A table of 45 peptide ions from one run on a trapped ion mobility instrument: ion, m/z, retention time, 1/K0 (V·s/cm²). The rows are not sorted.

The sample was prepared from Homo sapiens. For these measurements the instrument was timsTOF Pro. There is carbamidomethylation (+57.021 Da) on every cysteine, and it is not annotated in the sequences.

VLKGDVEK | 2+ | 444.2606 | 3.7 min | 0.815
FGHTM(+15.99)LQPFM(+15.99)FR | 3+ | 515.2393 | 53.7 min | 0.867
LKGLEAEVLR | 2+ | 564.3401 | 42.1 min | 0.922
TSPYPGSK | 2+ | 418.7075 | 11.6 min | 0.768
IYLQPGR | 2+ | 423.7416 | 30.2 min | 0.797
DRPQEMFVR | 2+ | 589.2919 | 33.4 min | 0.897
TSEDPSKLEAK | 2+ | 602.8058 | 19.5 min | 0.918
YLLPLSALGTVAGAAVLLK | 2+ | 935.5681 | 108.0 min | 1.178
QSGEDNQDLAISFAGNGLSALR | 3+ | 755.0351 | 79.8 min | 1.042
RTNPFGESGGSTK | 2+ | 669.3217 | 17.1 min | 0.965
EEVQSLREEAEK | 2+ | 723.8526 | 27.0 min | 0.995
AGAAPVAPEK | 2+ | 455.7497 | 18.5 min | 0.781
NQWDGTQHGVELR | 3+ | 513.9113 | 35.7 min | 0.822
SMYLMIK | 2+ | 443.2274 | 52.0 min | 0.817
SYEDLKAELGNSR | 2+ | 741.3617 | 40.5 min | 1.025
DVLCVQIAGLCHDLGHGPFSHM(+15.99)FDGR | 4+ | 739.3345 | 77.1 min | 0.939
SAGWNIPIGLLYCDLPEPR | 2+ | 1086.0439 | 102.2 min | 1.217
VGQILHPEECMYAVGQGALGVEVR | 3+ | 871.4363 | 72.4 min | 1.127
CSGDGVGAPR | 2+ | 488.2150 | 14.7 min | 0.825
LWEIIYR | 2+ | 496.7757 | 66.2 min | 0.817
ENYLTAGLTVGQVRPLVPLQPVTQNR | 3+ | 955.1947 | 84.3 min | 1.055
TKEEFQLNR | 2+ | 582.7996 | 25.3 min | 0.882
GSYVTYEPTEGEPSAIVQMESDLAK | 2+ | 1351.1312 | 83.1 min | 1.333
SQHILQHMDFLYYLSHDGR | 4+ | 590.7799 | 70.2 min | 0.870
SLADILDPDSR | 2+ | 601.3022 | 66.3 min | 0.907
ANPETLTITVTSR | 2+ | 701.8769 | 49.8 min | 1.008
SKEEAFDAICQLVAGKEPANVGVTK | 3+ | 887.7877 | 71.6 min | 1.056
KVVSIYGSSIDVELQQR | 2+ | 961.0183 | 59.0 min | 1.164
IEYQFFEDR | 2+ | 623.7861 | 58.0 min | 0.938
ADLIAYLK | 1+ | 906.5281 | 61.8 min | 1.196
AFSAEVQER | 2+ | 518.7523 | 27.9 min | 0.861
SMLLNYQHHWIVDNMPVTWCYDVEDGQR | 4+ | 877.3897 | 83.4 min | 0.941
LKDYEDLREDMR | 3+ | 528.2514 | 37.4 min | 0.805
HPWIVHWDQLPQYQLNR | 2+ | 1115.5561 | 68.8 min | 1.255
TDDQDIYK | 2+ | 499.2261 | 22.5 min | 0.844
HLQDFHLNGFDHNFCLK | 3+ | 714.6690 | 59.9 min | 0.964
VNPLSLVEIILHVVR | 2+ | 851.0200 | 112.5 min | 1.173
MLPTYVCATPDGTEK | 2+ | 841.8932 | 50.6 min | 1.075
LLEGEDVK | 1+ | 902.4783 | 29.1 min | 1.202
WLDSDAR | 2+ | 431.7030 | 29.4 min | 0.800
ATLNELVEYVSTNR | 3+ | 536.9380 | 76.9 min | 0.815
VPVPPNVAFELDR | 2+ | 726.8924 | 68.2 min | 1.005
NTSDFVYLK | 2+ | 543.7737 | 47.8 min | 0.887
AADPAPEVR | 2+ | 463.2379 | 22.3 min | 0.807
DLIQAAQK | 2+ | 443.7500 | 39.8 min | 0.827